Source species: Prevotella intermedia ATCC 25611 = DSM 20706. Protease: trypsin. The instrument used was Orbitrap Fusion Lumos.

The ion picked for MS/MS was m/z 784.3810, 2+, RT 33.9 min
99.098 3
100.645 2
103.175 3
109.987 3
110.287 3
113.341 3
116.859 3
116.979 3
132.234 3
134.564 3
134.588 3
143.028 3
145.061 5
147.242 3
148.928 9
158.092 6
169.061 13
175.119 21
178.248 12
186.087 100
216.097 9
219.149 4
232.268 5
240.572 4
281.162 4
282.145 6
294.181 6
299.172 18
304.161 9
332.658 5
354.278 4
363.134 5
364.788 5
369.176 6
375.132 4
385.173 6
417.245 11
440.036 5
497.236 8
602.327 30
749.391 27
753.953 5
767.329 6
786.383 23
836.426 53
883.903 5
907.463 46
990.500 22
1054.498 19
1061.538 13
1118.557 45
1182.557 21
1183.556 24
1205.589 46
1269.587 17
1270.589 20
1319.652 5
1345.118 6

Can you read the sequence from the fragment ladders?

The neutral mass of the precursor (m/z 784.3810, 2+) is 1566.747 Da.

We read the y series from the C-terminus, starting from water plus a proton (19.018):
y1 175.119: +156.101 = R
y2 304.161: +129.042 = E
y3 417.245: +113.084 = L/I
y5 602.327: +185.082 = perhaps A + N, or G + Q (order unknown)
y6 749.391: +147.064 = F
y7 836.426: +87.035 = S
y8 907.463: +71.037 = A
y9 1054.498: +147.035 = M(+15.99)
y(n) 1182.557: +128.059 = perhaps Q, or A + G (order unknown)
y(n) 1269.587: +87.030 = S
Last y ion to MH+: 298.17 = an unresolved gap

b ions: N-terminus first, starting mass one proton (1.007):
b2 186.087: +185.080 = perhaps A + N, or G + Q (order unknown)
b3 299.172: +113.085 = L/I

Putting the steps together: {185.080}LS{128.059}M(+15.99)ASF{185.082}LER. This is not a full sequence. Each L may be isoleucine.

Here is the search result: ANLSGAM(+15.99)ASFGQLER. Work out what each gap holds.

185.080 = AN (calculated 185.080)
128.059 = GA (calculated 128.059)
185.082 = GQ (calculated 185.080)
The peptide's calculated mass is 1566.746 Da.

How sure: high
Fragment annotation:
y1	175.119
y2	304.161
y3	417.245
y5	602.327
y6	749.391
y7	836.426
y8	907.463
y9	1054.498
y11	1182.557
y12	1269.587
b2	186.087
b3	299.172
y9-CH4SO	990.500
y10-CH4SO	1061.538
y11-CH4SO	1118.557
y12-CH4SO	1205.589
b2-NH3	169.061
b3-H2O	281.162
b3-NH3	282.145
b4-NH3	369.176
b6-NH3	497.236
a2	158.092
int(SG)	145.061
int(SGA)	216.097
int(SGAM(+15.99))	363.134
y11 iso1	1183.556
y12 iso1	1270.589